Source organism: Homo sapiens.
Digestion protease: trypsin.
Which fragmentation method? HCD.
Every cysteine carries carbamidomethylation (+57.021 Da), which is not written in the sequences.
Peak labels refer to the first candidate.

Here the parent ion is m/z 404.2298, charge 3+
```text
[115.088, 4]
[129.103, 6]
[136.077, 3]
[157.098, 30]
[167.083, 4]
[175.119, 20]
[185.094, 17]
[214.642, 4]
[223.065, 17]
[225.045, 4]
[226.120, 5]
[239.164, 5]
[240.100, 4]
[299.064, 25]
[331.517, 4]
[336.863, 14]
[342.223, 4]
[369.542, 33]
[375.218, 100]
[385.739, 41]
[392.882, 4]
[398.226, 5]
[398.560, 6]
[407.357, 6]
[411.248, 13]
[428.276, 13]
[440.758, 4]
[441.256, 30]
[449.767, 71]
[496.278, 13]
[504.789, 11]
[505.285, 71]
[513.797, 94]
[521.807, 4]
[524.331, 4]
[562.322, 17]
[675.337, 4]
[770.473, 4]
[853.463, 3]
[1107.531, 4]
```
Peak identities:
175.119 y1
428.276 y3
214.642 y3 2+
342.223 y6 2+
770.473 y7
385.739 y7 2+
449.767 y8 2+
513.797 y9 2+
562.322 y10 2+
375.218 y10 3+
185.094 b2
411.248 y3-NH3
524.331 y4-NH3
440.758 y8-H2O 2+
441.256 y8-NH3 2+
504.789 y9-H2O 2+
505.285 y9-NH3 2+
167.083 b2-H2O
157.098 a2
398.226 precursor-H2O 3+
226.120 internal-PQ
398.560 precursor-H2O 3+ isotope
Proposed sequence: SPQQSAALPRR
Confidence: firm, 99%
PTMs: none | Chemical formula: C50H87N19O16 | Precursor error: +8.0 ppm | Cleavages seen: 7 of 10 | Precursor neutral mass: 1209.668 Da | Order not shown by the fragments: A6-L8, P9-R10